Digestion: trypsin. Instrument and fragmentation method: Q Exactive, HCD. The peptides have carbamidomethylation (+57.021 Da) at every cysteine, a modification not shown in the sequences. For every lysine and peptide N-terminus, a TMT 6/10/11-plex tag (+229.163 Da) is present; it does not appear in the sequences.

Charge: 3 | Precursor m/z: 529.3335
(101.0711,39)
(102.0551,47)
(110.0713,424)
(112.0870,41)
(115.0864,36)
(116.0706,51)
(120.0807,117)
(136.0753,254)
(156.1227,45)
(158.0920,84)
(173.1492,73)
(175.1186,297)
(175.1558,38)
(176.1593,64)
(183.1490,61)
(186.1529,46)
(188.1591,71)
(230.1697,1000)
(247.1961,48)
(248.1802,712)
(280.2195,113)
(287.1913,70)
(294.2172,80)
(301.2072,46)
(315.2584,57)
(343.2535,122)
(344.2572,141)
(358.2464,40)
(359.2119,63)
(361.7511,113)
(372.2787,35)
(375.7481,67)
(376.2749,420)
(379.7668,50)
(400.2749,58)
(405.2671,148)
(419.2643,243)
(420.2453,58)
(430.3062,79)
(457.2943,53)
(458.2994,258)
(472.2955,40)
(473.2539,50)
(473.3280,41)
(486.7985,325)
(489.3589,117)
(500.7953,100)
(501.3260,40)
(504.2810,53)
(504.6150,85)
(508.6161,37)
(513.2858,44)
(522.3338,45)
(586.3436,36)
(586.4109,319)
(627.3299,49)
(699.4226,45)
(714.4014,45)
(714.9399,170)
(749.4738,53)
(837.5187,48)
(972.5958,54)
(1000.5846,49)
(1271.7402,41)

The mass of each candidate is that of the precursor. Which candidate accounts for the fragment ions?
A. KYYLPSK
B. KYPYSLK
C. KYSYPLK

C fits best. Matched b and y ions: 3 for A, 4 for B and 10 for C.

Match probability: 99%
Fragment matches: 376.2749 is y1 | 489.3589 is y2 | 586.4109 is y3 | 749.4738 is y4 | 294.2172 is b1^2 | 375.7481 is b2^2 | 837.5187 is b3 | 419.2643 is b3^2 | 1000.5846 is b4 | 500.7953 is b4^2 | 972.5958 is a4 | 136.0753 is imm. Y | 230.1697 is whole tag